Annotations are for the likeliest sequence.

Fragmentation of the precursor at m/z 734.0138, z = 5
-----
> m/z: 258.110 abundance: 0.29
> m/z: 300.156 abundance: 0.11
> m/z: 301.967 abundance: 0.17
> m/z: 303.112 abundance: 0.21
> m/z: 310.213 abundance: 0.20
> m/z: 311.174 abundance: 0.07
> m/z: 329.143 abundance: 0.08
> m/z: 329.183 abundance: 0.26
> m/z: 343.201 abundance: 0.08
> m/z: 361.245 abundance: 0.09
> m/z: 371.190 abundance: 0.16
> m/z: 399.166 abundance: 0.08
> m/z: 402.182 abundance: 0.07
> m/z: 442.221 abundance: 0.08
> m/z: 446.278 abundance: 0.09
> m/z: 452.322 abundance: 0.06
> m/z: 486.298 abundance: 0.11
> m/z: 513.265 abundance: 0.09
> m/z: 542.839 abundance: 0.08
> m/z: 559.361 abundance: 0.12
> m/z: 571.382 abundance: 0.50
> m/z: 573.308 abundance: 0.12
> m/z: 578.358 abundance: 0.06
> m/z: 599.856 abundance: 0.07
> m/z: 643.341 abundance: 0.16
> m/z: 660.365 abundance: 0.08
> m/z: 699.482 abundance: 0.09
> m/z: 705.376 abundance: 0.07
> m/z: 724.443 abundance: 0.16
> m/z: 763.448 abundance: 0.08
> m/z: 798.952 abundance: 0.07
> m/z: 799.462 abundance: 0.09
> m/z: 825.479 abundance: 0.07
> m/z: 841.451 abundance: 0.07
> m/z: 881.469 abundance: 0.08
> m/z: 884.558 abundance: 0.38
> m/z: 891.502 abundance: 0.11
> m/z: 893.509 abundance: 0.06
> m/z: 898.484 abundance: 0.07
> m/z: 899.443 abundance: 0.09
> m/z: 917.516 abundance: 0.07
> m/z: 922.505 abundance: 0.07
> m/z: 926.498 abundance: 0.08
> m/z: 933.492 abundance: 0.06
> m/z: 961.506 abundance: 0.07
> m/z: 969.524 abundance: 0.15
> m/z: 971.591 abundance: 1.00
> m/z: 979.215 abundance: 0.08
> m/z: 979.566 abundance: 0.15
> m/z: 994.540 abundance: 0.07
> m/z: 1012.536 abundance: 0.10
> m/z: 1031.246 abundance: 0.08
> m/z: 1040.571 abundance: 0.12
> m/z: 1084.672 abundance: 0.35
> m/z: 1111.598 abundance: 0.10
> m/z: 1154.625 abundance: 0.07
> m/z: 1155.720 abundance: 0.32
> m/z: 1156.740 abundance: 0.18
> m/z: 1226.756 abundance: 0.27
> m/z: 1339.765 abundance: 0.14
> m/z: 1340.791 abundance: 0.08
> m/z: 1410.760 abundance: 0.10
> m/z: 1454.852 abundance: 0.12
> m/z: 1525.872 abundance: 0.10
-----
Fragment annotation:
y3 +ITK	361.245
y5 +PL	571.382
y6 +K	699.482
y8 +GQ	884.558
y9 +S	971.591
y9++	486.298
y10 +I	1084.672
y10++	542.839
y11 +A	1155.720
y11++	578.358
y12 +A	1226.756
y14 +DL	1454.852
b3-H2O	310.213
int. GEA	258.110
int. LAD	300.156
int. TLN-H2O	311.174
int. TLN	329.183
int. AAIS	343.201
int. GEAL	371.190
int. KPLI	452.322
Rank 1: ITLNM[Oxidation]GVGEALADKKVLENAAGDLAAISGQKPLITK
P(correct): 0.90
Alternatives: n/a
Modified residues: oxidation on M5 | Error: +6.9 ppm | Share of listed intensity explained: 52% | Bonds covered: 9 of 35 | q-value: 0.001 | Precursor neutral mass: 3665.033 Da | Residues whose order the peaks leave open: I1-G22, D23-L24, G29-Q30, P32-L33, I34-K36

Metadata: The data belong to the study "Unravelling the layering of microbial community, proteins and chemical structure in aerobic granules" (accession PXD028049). Conditions of this sample: organism: microbial community (aerobic granular sludge); extract: cation exchange resin layer extraction, protein. Protein cleavage by trypsin. Instrument for these spectra: Q Exactive HF.